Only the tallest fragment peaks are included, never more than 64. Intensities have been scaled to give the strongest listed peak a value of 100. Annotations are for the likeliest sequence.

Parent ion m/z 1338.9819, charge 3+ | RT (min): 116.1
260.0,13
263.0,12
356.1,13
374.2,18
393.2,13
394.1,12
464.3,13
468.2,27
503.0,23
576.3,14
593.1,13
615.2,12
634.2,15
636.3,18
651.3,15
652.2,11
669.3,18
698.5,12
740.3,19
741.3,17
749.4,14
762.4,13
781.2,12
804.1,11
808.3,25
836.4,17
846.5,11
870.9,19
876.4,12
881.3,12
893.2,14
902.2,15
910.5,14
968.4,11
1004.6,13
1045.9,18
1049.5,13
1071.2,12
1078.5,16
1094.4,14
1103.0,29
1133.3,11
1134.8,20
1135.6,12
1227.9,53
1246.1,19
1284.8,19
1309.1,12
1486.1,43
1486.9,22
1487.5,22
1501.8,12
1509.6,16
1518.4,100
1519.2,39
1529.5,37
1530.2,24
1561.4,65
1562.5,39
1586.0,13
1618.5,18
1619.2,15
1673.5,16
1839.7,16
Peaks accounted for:
m/z 393.2: y3 +VM[+15.9949]K
m/z 464.3: y4 +A
m/z 593.1: y5 +E
m/z 740.3: y6 +F
m/z 910.5: y8 +AV
m/z 1839.7: y16
m/z 1078.5: y19(2+) +SND
m/z 1227.9: y22(2+) +SVI
m/z 1284.8: y23(2+) +I
m/z 1518.4: y27(2+)
m/z 1561.4: y28(2+) +S
m/z 1618.5: y29(2+) +L
m/z 374.2: b3 +EED
m/z 893.2: b7
m/z 1246.1: b22(2+)
m/z 576.3: y5-NH3
m/z 1673.5: y30-H2O(2+)
m/z 356.1: b3-H2O
m/z 634.2: b5-H2O
m/z 876.4: b7-NH3
m/z 1049.5: a9
Peptide: EEDFMQLSPQELISVISNDSLN[+0.9840]VEKEEAVFEAVM[+15.9949]K
Match confidence: 55%
Next best: EEDFMQLSPQELISVISN[+0.9840]DSLNVEKEEAVFEAVM[+15.9949]K - 15%
Same sequence; the site is what is uncertain.
Measured neutral mass: 4013.924 Da

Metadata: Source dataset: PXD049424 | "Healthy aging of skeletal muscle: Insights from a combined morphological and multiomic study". Source organism: Homo sapiens. Recorded for this sample: material: skeletal muscle biopsy; clinical group: healthy (no neuromuscular disorder); extract: whole tissue protein lysate, tryptic digest. Protease used: trypsin. Data were collected with HCD fragmentation on Orbitrap Fusion Lumos. Low-resolution MS/MS; allow 0.5 m/z on fragment masses.